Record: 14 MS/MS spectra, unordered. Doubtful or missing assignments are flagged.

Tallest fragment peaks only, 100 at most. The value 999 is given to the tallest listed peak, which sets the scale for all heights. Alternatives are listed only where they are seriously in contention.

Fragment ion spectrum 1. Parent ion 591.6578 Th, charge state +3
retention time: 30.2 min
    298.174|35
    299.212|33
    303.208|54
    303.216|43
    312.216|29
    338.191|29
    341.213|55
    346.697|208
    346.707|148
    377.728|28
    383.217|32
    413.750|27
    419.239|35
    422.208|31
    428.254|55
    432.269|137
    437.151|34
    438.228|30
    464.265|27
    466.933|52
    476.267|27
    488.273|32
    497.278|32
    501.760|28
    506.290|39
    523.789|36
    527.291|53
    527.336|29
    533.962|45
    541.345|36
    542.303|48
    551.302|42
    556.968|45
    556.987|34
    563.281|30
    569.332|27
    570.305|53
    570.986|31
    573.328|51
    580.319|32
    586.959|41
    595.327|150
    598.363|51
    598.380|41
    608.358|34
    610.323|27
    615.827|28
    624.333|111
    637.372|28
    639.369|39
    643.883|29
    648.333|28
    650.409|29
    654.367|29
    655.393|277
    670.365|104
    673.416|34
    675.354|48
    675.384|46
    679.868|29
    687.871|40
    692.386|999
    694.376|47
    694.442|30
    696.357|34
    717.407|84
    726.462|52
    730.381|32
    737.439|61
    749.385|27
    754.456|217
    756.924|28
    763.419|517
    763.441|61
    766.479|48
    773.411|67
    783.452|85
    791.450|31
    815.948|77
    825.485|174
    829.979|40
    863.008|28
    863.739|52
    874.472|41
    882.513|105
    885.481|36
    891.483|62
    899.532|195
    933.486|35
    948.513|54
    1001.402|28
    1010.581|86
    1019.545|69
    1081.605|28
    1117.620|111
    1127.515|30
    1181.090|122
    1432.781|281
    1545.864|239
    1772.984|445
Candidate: NLIK(cam)EVAGQAPYEKR
Reliability: 65%
Fragment matches: 303.216 y2 +KR | 432.269 y3 +E | 595.327 y4 +Y | 692.386 y5 +P | 346.697 y5++ | 763.419 y6 +A | 891.483 y7 +Q | 948.513 y8 +G | 1019.545 y9 +A | 624.333 y11++ +EV | 1432.781 y12 +K(cam) | 1545.864 y13 +I | 829.979 y14++ +L | 655.393 b5 | 754.456 b6 +V | 377.728 b6++ | 825.485 b7 +A | 882.513 b8 +G | 1010.581 b9 +Q | 1081.605 b10 +A | 675.354 y5-NH3 | 501.760 y9-NH3++ | 551.302 y10-NH3++ | 615.827 y11-NH3++ | 637.372 b5-H2O | 737.439 b6-NH3 | 497.278 b9-NH3++ | 726.462 a6 | 1772.984 p | 299.212 internal-IK(cam) | 428.254 internal-IK(cam)E | 541.345 internal-LIK(cam)E

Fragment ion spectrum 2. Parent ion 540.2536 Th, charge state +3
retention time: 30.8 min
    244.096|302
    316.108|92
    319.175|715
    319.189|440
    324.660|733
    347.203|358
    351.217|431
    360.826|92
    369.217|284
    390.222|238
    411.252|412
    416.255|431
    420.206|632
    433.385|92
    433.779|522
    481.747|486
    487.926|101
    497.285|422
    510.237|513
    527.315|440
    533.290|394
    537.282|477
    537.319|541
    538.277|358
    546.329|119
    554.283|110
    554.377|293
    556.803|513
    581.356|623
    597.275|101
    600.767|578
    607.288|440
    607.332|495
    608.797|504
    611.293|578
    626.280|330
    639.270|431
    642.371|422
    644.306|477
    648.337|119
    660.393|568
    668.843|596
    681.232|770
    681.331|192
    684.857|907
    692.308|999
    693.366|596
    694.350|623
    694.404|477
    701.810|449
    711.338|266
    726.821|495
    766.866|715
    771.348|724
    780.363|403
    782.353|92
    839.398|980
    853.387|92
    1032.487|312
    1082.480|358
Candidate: not identified

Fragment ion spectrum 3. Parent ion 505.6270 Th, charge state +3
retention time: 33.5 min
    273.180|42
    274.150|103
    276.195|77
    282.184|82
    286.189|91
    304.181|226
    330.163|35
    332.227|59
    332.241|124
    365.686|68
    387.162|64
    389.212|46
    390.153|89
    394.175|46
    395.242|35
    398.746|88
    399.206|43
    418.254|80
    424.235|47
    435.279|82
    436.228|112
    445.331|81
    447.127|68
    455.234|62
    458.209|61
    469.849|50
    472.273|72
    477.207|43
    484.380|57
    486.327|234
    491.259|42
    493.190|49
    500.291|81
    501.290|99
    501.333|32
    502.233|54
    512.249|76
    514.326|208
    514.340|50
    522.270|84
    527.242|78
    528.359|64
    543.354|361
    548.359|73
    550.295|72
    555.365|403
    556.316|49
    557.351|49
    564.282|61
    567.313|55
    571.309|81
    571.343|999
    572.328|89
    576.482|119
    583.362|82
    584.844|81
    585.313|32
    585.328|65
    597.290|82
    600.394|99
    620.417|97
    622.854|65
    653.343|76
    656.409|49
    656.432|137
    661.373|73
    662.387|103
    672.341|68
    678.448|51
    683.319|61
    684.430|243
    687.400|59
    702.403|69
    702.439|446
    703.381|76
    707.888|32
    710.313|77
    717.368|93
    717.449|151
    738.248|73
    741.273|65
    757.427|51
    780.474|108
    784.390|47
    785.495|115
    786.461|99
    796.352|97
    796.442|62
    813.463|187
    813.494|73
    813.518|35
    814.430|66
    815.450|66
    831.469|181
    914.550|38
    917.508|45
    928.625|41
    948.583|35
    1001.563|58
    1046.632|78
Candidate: RFPIGLEEQIK(cam)K
Reliability: 55%
Fragment matches: 332.227 y2 +K(cam)K | 702.403 y5 +EQI | 831.469 y6 +E | 1001.563 y8 +GL | 501.290 y8++ | 304.181 b2 +RF | 514.326 b4 +PI | 571.343 b5 +G | 684.430 b6 +L | 813.463 b7 +E | 555.365 y4-H2O | 814.430 y6-NH3 | 796.442 b7-NH3 | 486.327 a4 | 656.432 a6 | 556.316 internal-EQIK(cam)

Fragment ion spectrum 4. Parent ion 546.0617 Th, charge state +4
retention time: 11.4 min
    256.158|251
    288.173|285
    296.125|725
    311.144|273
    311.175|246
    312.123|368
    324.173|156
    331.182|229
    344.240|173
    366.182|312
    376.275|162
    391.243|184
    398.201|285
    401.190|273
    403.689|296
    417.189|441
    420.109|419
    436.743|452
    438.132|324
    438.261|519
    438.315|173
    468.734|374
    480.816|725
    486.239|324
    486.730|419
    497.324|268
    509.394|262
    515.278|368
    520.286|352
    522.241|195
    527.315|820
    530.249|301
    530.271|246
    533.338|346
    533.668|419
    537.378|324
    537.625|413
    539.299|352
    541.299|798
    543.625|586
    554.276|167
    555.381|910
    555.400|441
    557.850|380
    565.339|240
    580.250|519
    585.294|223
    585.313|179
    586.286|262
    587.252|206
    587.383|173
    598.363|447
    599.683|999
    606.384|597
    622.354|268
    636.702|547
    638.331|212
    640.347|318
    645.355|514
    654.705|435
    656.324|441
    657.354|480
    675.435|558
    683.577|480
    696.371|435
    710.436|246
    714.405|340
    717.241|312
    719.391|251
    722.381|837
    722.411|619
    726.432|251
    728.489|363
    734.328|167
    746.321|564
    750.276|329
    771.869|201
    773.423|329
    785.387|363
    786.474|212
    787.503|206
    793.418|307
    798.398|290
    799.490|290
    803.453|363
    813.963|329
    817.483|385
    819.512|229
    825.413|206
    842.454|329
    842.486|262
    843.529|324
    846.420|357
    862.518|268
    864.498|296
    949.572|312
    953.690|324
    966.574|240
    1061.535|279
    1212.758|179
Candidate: no reliable match

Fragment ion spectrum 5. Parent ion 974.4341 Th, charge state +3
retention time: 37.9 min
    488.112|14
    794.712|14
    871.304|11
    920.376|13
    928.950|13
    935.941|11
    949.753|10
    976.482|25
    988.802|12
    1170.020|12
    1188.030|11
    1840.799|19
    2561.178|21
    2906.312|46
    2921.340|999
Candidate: TC(cam)VADESH(cam)AGC(cam)EKSLHTLFGDELC(cam)K
Reliability: 10%
Other contenders: TC(cam)VADESHAGC(cam)EKSLH(cam)TLFGDELC(cam)K, probability 10%; TC(cam)VADESHAGC(cam)EK(cam)SLHTLFGDELC(cam)K, probability 10%
Same sequence; the site is what is uncertain.
Fragment matches, assuming the first: 1188.030 y20++ | 2561.178 y22 +AD | 920.376 b16++

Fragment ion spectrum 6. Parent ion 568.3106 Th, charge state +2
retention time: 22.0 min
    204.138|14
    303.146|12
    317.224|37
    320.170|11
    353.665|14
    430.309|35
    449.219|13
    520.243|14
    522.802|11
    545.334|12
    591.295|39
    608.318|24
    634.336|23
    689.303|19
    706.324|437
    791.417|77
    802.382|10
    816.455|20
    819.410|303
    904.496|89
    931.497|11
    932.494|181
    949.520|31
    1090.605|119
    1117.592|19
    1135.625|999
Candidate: unassigned

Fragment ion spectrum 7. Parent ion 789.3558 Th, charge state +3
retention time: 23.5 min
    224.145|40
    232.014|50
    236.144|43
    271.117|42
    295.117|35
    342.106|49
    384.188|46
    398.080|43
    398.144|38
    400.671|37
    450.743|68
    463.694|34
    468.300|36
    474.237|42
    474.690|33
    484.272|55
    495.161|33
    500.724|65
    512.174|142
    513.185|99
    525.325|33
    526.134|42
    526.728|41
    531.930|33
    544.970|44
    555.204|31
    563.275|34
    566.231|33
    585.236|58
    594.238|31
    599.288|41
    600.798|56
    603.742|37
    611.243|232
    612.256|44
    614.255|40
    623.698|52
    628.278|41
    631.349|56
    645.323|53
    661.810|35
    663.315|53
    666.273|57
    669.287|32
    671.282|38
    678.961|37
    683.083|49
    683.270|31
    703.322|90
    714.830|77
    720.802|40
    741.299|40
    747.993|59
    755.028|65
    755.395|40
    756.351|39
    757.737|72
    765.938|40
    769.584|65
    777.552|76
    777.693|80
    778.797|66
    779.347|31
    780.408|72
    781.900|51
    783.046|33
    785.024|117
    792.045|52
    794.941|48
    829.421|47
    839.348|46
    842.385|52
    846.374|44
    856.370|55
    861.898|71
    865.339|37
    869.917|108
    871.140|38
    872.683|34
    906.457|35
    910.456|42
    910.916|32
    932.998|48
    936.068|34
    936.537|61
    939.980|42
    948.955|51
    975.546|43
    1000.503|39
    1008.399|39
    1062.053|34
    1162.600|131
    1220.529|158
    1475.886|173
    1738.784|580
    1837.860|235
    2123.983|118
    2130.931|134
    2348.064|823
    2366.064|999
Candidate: QN(deam)GGGNVGGGGSTC(cam)YTC(cam)GGVGHIAK
Reliability: 60%
Fragment matches: 468.300 y4 | 525.325 y5 +G | 1162.600 y11 | 661.810 y12++ +C(cam) | 1738.784 y18 | 1837.860 y19 +V | 628.278 b7 | 856.370 b11 | 703.322 y13-H2O++ | 910.916 y19-NH3++ | 398.144 b5-NH3 | 512.174 b6-NH3 | 611.243 b7-NH3 | 839.348 b11-NH3 | 2130.931 b23-H2O | 2366.064 p

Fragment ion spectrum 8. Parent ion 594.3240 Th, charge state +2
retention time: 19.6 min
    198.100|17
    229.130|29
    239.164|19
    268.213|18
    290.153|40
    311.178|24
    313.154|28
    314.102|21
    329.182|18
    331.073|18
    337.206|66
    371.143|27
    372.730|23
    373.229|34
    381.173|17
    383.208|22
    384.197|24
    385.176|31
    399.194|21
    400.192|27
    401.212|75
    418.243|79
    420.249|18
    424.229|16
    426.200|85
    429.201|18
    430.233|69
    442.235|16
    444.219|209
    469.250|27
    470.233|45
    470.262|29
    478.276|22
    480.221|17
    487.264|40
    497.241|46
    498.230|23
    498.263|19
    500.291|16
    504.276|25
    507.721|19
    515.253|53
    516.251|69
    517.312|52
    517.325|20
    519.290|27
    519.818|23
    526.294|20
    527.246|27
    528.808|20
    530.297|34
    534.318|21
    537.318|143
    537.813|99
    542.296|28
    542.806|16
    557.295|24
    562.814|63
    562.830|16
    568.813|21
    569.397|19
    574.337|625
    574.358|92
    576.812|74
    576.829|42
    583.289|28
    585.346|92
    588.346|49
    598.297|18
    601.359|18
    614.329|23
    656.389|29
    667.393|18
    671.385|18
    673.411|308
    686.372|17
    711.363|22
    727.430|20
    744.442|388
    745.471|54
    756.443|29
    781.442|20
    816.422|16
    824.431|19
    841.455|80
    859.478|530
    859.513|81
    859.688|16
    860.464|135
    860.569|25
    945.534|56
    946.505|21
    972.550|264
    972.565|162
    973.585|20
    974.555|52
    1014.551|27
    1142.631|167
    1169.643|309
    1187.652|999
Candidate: (cam)-GTLDAVGVKDR
Reliability: 55%
Fragment matches: 290.153 y2 +DR | 418.243 y3 +K | 517.312 y4 +V | 574.337 y5 +G | 673.411 y6 +V | 337.206 y6++ | 744.442 y7 +A | 372.730 y7++ | 859.478 y8 +D | 430.233 y8++ | 972.550 y9 +L | 329.182 b3 +(cam)-GTL | 444.219 b4 +D | 515.253 b5 +A | 614.329 b6 +V | 401.212 y3-NH3 | 500.291 y4-NH3 | 557.295 y5-NH3 | 656.389 y6-NH3 | 841.455 y8-H2O | 478.276 y9-NH3++ | 311.178 b3-H2O | 426.200 b4-H2O | 497.241 b5-H2O | 498.263 b10-H2O++ | 1187.652 p

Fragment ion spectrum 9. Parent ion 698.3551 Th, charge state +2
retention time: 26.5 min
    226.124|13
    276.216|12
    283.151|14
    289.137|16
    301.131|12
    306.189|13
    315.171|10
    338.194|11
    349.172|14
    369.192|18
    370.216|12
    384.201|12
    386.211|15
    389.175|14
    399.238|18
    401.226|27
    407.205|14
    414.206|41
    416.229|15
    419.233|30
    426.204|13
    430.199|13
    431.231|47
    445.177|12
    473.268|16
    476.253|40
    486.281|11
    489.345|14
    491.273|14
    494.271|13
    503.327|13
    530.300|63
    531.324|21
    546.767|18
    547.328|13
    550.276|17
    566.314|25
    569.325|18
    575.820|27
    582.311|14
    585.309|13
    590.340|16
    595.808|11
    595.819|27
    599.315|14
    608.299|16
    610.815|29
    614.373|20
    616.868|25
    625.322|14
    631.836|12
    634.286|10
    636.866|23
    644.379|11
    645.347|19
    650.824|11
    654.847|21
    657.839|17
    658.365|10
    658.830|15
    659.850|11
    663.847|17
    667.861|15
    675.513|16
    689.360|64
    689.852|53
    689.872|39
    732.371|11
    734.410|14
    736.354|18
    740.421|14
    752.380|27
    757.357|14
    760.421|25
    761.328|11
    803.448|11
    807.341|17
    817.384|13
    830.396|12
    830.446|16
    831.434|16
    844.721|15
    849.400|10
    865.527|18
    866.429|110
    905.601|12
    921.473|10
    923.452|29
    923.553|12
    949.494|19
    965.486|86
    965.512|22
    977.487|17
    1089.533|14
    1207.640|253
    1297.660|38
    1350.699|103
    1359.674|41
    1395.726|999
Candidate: STGK(cam)VNWFNASK
Reliability: 75%
Fragment matches: 419.233 y4 | 752.380 y6 +WF | 866.429 y7 +N | 965.486 y8 +V | 1207.640 y10 +GK(cam) | 654.847 y11++ +T | 431.231 b4 | 530.300 b5 +V | 977.487 b8 +NWF | 849.400 y7-NH3 | 595.808 y10-NH3++ | 414.206 b4-NH3 | 407.205 b7-NH3++ | 689.360 p-H2O++ | 689.852 p-NH3++ | 1395.726 p | 399.238 internal-K(cam)VN

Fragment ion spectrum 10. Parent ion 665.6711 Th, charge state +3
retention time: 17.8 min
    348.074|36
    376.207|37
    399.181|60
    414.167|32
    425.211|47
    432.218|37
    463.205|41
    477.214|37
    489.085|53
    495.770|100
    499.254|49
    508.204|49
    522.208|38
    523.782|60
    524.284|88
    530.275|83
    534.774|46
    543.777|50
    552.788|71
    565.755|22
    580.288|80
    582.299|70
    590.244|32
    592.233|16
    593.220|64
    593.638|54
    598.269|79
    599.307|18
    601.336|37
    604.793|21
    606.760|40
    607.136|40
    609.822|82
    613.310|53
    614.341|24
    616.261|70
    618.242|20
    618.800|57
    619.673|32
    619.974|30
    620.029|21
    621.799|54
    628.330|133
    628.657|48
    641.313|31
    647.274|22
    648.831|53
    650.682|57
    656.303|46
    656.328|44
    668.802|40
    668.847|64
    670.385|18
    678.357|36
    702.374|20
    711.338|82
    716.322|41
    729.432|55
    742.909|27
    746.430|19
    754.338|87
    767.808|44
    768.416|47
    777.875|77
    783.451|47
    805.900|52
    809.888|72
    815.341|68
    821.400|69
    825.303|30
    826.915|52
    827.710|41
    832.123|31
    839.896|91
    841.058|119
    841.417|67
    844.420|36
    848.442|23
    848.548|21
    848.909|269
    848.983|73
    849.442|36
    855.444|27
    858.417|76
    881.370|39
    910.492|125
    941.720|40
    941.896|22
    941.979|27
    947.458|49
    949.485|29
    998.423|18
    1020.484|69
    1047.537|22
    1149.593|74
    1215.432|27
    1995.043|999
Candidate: (cam)-LKSNNYATHYAESVKGR
Reliability: 20%
Other contenders: LK(cam)SNNYATHYAESVKGR, probability 20%
Same sequence; the site is what is uncertain.
Fragment matches, assuming the first: 746.430 y7 | 523.782 y9++ +HY | 609.822 y11++ +AT | 848.909 y15++ | 614.341 b5 | 848.442 b7 +YA | 949.485 b8 +T | 543.777 b9++ +H | 839.896 y15-H2O++ | 534.774 b9-H2O++ | 809.888 b14-NH3++

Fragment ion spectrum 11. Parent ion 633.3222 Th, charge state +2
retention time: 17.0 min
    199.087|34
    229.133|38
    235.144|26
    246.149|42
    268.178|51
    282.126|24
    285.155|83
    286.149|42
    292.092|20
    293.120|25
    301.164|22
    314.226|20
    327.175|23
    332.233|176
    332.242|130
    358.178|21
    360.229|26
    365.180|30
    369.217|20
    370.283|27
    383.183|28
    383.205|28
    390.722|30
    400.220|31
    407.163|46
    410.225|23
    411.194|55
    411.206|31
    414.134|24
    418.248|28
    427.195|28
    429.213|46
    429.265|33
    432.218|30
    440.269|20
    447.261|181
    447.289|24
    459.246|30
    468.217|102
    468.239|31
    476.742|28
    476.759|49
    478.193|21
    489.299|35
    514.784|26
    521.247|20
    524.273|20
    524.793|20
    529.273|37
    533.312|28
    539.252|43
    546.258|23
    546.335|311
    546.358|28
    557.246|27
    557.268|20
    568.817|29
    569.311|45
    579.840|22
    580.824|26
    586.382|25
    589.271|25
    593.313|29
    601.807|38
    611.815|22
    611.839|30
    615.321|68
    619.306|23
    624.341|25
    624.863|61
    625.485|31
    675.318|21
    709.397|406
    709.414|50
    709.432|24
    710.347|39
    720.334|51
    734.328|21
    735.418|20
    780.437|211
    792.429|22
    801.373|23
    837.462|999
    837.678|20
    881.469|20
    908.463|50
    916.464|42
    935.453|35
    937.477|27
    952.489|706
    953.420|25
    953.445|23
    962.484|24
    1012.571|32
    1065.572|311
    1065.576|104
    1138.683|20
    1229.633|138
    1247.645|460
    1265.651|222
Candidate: EAIDGAYVDK(cam)K
Reliability: 70%
Other contenders: EAIDGAYVDKK(cam), probability 5%
Same sequence; the site is what is uncertain.
Fragment matches, assuming the first: 332.233 y2 +K(cam)K | 447.261 y3 +D | 546.335 y4 +V | 709.397 y5 +Y | 780.437 y6 +A | 390.722 y6++ | 837.462 y7 +G | 952.489 y8 +D | 476.742 y8++ | 1065.572 y9 +I | 568.817 y10++ +A | 557.268 b6 | 720.334 b7 +Y | 410.225 y7-H2O++ | 935.453 y8-NH3 | 468.239 y8-NH3++ | 411.194 b4-H2O | 468.217 b5-H2O | 539.252 b6-H2O | 1265.651 p | 407.163 internal-DGAY

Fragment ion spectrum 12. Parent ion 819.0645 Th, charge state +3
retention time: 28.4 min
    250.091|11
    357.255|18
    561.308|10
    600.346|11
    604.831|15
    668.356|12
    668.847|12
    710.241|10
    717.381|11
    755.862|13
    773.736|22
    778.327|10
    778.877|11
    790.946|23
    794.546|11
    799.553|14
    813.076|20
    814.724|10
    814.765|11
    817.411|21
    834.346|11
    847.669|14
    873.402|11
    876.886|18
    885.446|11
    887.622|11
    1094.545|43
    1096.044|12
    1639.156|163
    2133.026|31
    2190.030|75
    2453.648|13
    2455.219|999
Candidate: HKGSFETIH(cam)IQDSTGHEFATR
Reliability: 35%
Fragment matches: 817.411 y7 | 885.446 y15++ | 2133.026 y18 +SFE | 2190.030 y19 +G | 1094.545 b9 | 668.356 b11++ +IQ | 813.076 p-H2O+++ | 2455.219 p

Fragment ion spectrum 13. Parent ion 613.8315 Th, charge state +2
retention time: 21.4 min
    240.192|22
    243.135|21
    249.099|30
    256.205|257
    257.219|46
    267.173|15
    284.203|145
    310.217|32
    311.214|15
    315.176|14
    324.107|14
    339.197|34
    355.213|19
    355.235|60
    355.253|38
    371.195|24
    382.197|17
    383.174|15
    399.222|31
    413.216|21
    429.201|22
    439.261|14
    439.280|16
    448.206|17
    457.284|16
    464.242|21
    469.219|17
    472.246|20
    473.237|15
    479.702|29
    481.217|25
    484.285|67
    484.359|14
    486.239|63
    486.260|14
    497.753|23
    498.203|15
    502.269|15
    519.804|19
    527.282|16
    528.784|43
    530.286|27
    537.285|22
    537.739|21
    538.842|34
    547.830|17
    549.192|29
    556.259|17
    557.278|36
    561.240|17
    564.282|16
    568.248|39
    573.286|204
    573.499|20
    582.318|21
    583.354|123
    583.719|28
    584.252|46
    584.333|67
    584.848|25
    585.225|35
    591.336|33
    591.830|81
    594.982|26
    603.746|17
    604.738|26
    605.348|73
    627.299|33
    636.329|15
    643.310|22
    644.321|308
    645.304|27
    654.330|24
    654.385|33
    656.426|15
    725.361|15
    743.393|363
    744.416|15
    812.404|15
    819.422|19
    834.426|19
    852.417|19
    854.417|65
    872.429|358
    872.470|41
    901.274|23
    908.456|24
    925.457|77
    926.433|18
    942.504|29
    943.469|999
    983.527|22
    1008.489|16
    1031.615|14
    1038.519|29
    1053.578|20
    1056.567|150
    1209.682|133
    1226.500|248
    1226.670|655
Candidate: (cam)-LLAEVASSHSR
Reliability: 70%
Fragment matches: 399.222 y3 +HSR | 486.239 y4 +S | 573.286 y5 +S | 644.321 y6 +A | 743.393 y7 +V | 872.429 y8 +E | 943.469 y9 +A | 472.246 y9++ | 1056.567 y10 +L | 528.784 y10++ | 284.203 b2 +(cam)-LL | 355.235 b3 +A | 484.285 b4 +E | 583.354 b5 +V | 654.385 b6 +A | 469.219 y4-NH3 | 556.259 y5-NH3 | 627.299 y6-NH3 | 725.361 y7-H2O | 854.417 y8-H2O | 925.457 y9-H2O | 926.433 y9-NH3 | 1038.519 y10-H2O | 256.205 a2 | 1226.670 p | 371.195 internal-AEVA | 383.174 internal-ASSH

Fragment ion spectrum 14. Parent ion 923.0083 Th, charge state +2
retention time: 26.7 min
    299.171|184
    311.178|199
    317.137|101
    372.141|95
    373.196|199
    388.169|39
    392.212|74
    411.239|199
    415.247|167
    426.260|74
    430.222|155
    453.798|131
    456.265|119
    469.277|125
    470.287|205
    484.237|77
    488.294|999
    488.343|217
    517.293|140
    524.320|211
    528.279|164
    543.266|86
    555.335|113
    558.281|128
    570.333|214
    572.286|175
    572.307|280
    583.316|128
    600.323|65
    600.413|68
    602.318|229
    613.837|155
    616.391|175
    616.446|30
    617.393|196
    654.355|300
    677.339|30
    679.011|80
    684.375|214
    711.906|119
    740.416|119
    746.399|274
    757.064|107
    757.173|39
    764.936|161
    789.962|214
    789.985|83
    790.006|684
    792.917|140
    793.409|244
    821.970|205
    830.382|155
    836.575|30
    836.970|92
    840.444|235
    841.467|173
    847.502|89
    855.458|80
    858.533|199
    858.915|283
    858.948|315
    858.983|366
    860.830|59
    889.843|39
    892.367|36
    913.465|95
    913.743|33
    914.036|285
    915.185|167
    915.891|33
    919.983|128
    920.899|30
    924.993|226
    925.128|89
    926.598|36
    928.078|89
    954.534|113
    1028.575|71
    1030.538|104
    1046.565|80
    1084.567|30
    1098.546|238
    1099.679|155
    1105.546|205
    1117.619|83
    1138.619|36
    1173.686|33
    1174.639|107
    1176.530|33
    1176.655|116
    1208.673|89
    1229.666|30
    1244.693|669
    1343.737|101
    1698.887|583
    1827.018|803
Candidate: AMIGQVAGGGRTEKPMLK at M+1
Reliability: 55%
Fragment matches: 488.294 y4 | 616.391 y5 +K | 1244.693 y12 | 373.196 b4 | 600.323 b6 +QV | 792.917 b16++ | 470.287 y4-H2O | 613.837 y12-H2O++ | 840.444 b17-H2O++ | 617.393 y5 iso1

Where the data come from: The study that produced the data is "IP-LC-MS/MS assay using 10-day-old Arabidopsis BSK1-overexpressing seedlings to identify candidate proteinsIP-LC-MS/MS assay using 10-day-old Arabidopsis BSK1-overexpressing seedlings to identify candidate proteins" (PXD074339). The biological source of the sample is Arabidopsis thaliana. The sample: material: seedlings; time: 10 days; extract: anti-GFP immunoprecipitation. Peptides were generated by digestion with trypsin. Spectra from timsTOF Pro, fragmentation method CID.